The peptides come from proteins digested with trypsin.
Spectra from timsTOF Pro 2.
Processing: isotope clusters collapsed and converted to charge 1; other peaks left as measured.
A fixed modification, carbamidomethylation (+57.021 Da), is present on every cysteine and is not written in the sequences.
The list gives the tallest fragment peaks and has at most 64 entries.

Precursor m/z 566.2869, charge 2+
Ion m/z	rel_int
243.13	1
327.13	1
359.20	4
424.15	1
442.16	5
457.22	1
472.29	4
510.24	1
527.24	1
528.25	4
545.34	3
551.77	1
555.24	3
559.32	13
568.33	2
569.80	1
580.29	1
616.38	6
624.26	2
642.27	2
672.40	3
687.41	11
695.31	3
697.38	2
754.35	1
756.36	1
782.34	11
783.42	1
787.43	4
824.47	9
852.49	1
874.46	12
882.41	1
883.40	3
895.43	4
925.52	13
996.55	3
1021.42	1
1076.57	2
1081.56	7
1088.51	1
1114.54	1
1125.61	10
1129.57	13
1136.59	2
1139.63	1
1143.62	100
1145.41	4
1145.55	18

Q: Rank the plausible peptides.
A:
  EQSDISISPR | 99%

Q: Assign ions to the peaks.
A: b3-H2O = 327.13, y3 = 359.20, b4-H2O = 442.16, y4 = 472.29, b5-H2O = 555.24, y5 = 559.32, b6-H2O = 642.27, y6 = 672.40, y7 = 787.43, y8 = 874.46

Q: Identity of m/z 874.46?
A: The signal at m/z 874.46 is annotated y8: the last 8 residues (SDISISPR), charge 1+.

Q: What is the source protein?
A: Arginine/serine-rich coiled-coil protein 2 (Rsrc2, S4R2L4), residues 25 to 34.

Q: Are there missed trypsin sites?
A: No.

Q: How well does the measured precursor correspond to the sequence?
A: Using the theoretical m/z of 566.2857, one obtains an error of +2.2 ppm.